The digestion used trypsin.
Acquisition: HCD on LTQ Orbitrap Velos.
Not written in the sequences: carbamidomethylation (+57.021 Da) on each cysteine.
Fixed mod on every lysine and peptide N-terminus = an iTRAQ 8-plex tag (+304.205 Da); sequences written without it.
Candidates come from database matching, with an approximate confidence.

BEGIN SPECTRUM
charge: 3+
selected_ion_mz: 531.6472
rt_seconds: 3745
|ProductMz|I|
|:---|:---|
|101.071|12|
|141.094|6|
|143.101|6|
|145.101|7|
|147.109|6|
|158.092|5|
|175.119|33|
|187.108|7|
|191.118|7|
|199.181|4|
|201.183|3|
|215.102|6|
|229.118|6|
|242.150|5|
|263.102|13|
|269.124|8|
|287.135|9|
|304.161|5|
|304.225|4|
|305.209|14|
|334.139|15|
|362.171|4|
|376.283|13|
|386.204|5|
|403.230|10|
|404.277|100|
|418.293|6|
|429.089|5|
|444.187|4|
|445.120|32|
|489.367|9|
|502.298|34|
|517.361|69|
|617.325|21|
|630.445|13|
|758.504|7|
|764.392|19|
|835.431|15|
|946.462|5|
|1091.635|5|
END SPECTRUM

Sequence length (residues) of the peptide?
11 residues.

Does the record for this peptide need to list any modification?
No, none.

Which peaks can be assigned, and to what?
175.12 y1 +R; 304.16 y2 +E; 403.23 y3 +V; 502.30 y4 +V; 617.33 y5 +D; 764.39 y6 +F; 835.43 y7 +A; 404.28 b1 +V; 517.36 b2 +L; 630.45 b3 +L; 758.50 b4 +Q; 1091.64 b7 +AFD; 158.09 y1-NH3; 287.14 y2-NH3; 386.20 y3-NH3; 946.46 y8-NH3; 376.28 a1; 489.37 a2; 187.11 int(DV-CO); 215.10 int(DV); 229.12 int(VE); 242.15 int(LQ); 263.10 int(FD); 334.14 int(AFD); 362.17 int(FDV); 101.07 imm Q; 305.21 tag ion

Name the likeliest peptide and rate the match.
- VLLQAFDVVER [0.99]

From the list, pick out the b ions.
b1, b2, b3, b4 and b7.